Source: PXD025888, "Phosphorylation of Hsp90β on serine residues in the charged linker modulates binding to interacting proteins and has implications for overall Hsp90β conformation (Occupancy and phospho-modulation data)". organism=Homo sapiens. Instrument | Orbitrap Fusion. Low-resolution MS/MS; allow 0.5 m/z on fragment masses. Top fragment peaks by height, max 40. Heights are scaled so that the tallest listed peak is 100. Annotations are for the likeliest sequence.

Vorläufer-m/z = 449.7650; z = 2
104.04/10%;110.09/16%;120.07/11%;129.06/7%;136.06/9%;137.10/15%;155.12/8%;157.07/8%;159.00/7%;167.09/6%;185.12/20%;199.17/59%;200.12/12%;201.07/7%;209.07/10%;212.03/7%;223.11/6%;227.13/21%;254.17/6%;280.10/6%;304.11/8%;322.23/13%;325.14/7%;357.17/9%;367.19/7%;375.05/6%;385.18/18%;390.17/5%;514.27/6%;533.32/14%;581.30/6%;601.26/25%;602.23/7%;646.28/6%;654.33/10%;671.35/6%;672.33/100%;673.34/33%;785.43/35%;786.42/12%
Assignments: 672.33 y6 | 199.17 a2 | 785.43 y7 | 673.34 y6 iso1 | 601.26 y5 or b6 | 227.13 b2 | 185.12 y1 | 385.18 y3 or b4 | 786.42 y7 iso1 | 209.07 b2-H2O | 654.33 y6-H2O | 357.17 a4 | 167.09 y1-H2O
Match: ILASESIR(+10.01) (very high, 99%)
Modifications: a heavy SILAC label on R8 | Elemental formula: C32[13C]6H69N7[15N]4O13 | Theoretical neutral mass: 897.5159 Da | Precursor mass error: -0.5 ppm | Matched intensity: 61% | Bond coverage: 3 of 7 | From protein: Protein ecdysoneless homolog (ECD, O95905) | Residues: 181-188 | Order not shown by the fragments: A3-I7